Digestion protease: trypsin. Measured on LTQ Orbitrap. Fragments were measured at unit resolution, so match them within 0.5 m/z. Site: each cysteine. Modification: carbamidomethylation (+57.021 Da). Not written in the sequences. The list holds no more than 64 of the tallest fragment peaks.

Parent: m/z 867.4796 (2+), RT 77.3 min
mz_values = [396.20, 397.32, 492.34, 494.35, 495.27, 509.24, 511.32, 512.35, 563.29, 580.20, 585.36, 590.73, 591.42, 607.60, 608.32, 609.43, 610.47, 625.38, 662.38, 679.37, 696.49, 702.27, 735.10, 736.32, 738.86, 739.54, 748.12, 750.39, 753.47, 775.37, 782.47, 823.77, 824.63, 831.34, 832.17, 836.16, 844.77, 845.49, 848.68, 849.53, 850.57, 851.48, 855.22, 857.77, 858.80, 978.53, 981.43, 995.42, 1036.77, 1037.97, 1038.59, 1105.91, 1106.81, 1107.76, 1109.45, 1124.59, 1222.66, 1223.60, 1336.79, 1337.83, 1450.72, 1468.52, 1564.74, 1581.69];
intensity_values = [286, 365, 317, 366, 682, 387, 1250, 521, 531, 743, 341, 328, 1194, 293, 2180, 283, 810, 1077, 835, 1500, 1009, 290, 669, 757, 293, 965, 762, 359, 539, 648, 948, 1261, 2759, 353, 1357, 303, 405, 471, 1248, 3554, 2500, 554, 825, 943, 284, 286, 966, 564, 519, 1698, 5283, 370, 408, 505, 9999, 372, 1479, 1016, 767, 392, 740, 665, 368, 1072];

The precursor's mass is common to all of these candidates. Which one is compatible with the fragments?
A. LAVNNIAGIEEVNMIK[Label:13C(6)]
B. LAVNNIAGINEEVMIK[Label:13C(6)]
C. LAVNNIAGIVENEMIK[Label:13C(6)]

LAVNNIAGIEEVNMIK[Label:13C(6)], listed as A. b and y ions matched in the spectrum: 18 for A, 15 for B and 15 for C.

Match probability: 99%
Labelled peaks: 397.32 = y3 | 511.32 = y4 | 610.47 = y5 | 739.54 = y6 | 981.43 = y8 | 1038.59 = y9 | 1109.45 = y10 | 1222.66 = y11 | 1336.79 = y12 | 625.38 = b6 | 696.49 = b7 | 753.47 = b8 | 995.42 = b10 | 1124.59 = b11 | 1581.69 = b15 | 495.27 = b5-NH3 | 608.32 = b6-NH3 | 679.37 = b7-NH3 | 736.32 = b8-NH3 | 848.68 = b9-H2O | 849.53 = b9-NH3 | 978.53 = b10-NH3 | 1564.74 = b15-NH3 | 609.43 = b6-NH3 13C | 850.57 = b9-NH3 13C